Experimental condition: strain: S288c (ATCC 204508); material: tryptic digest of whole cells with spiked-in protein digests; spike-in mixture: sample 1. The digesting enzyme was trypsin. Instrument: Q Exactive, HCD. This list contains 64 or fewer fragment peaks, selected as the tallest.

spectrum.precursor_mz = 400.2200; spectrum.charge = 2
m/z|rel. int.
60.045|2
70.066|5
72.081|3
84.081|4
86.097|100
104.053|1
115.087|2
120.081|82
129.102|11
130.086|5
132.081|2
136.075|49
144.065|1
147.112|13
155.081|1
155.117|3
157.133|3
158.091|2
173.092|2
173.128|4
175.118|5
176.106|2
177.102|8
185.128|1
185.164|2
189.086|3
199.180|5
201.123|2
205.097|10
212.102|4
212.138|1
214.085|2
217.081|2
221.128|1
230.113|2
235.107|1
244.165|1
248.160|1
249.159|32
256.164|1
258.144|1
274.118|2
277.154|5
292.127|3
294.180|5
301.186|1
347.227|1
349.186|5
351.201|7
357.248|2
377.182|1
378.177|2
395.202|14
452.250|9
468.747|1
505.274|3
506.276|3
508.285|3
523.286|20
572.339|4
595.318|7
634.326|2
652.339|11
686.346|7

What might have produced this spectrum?
- LYATGFK - 99%

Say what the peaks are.
84.081 [imm K-NH3], 86.097 [imm L/I], 120.081 [imm F], 129.102 [y1-H2O], 130.086 [y1-NH3], 136.075 [imm Y], 147.112 [y1], 155.081 [int AT-H2O], 173.092 [int AT], 177.102 [int GF-CO], 205.097 [int GF], 212.102 [int ATG-H2O], 230.113 [int ATG], 235.107 [int YA], 249.159 [a2], 277.154 [b2], 294.180 [y2], 351.201 [y3], 377.182 [int ATGF], 452.250 [y4], 505.274 [y5-H2O], 523.286 [y5], 686.346 [y6]